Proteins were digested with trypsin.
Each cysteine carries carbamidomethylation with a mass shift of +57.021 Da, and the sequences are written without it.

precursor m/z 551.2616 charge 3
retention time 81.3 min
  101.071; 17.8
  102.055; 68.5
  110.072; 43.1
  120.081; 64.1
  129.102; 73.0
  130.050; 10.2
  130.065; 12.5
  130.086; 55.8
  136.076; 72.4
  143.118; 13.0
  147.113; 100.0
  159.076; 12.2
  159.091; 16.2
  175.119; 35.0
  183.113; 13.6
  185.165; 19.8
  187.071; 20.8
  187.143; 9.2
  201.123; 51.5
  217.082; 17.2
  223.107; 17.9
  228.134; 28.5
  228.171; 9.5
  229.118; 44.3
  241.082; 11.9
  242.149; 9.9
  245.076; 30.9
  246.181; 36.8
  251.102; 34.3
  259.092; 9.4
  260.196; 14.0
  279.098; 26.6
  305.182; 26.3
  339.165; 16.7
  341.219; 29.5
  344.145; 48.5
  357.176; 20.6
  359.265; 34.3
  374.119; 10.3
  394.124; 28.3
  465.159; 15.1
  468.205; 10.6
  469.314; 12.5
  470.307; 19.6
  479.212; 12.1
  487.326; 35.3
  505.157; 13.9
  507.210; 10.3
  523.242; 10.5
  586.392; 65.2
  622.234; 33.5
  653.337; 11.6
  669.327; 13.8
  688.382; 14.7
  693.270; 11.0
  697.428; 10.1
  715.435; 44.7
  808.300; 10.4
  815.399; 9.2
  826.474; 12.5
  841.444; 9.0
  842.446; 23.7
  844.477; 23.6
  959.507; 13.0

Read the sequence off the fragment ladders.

Taking the precursor at m/z 551.2616 with its charge of 3+, we get a neutral mass of 1650.763 Da.

y series, C-terminal residue first, counted from water plus a proton (19.018):
y1 147.113: +128.095 = K
y2 246.181: +99.068 = V
y3 359.265: +113.084 = L/I
y4 487.326: +128.061 = Q
y5 586.392: +99.066 = V
y6 715.435: +129.043 = E
y7 844.477: +129.042 = E
y8 959.507: +115.030 = D
Subtracting the last y ion from MH+: 692.26 = a gap, not read here

For the b series, read from the N-terminus and start from a proton (1.007):
b2 229.118: +228.111 = a gap that may be D + L/I, or E + V, or M + P (this step gives no order)
b3 344.145: +115.027 = D
b4 507.210: +163.065 = Y
b5 622.234: +115.024 = D
b6 693.270: +71.036 = A
b7 808.300: +115.030 = D

Sequence with mass gaps: {228.111}DYDADEEVQLVK. L is written for L/I.

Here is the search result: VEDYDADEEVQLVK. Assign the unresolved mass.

228.111: VE, 228.111 by calculation
Total: 1650.762 Da calculated, 1650.763 Da from the precursor.

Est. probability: 0.99
Annotated peaks:
m/z 101.071: Q immonium
m/z 102.055: E immonium
m/z 129.102: y1-H2O
m/z 130.086: y1-NH3
m/z 136.076: Y immonium
m/z 147.113: y1
m/z 159.076: internal DA-CO
m/z 187.071: internal DA
m/z 201.123: a2
m/z 217.082: internal ED-CO
m/z 228.134: internal VQ
m/z 228.171: y2-H2O
m/z 229.118: b2
m/z 241.082: internal EE-H2O
m/z 242.149: internal QL
m/z 245.076: internal ED
m/z 246.181: y2
m/z 251.102: internal DY-CO
m/z 259.092: internal EE
m/z 279.098: internal DY
m/z 339.165: internal EVQ-H2O
m/z 341.219: internal VQL
m/z 344.145: b3
m/z 357.176: internal EVQ
m/z 359.265: y3
m/z 374.119: internal DEE
m/z 394.124: internal DYD
m/z 465.159: internal DYDA
m/z 469.314: y4-H2O
m/z 479.212: a4
m/z 487.326: y4
m/z 507.210: b4
m/z 586.392: y5
m/z 622.234: b5
m/z 693.270: b6
m/z 697.428: y6-H2O
m/z 715.435: y6
m/z 808.300: b7
m/z 826.474: y7-H2O
m/z 844.477: y7
m/z 959.507: y8